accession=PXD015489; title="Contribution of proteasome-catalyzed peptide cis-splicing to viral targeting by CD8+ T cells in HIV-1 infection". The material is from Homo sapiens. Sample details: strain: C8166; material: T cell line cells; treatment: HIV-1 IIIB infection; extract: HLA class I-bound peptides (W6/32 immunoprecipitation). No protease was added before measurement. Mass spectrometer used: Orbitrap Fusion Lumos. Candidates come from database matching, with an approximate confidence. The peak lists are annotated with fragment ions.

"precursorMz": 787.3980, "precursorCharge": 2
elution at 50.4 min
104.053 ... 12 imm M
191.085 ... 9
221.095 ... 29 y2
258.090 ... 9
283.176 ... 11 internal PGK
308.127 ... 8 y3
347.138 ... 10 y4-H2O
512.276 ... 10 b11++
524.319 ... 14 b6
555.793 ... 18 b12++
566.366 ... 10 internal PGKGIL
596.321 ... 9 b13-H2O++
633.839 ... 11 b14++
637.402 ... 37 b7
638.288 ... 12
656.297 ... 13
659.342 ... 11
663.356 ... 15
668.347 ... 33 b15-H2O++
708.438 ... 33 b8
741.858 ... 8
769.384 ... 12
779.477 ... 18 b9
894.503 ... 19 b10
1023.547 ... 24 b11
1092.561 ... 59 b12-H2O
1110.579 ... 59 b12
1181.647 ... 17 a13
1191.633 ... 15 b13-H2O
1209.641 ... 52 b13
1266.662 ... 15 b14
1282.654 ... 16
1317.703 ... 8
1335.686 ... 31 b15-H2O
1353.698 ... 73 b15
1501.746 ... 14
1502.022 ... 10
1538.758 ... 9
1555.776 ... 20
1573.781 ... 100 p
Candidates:
1. APGKGILAADESVGSMA (prob. 99%)
Taxon: Homo sapiens; Neutral mass: 1572.781 Da; Stretches of unproven order: A1-I6, M16-A17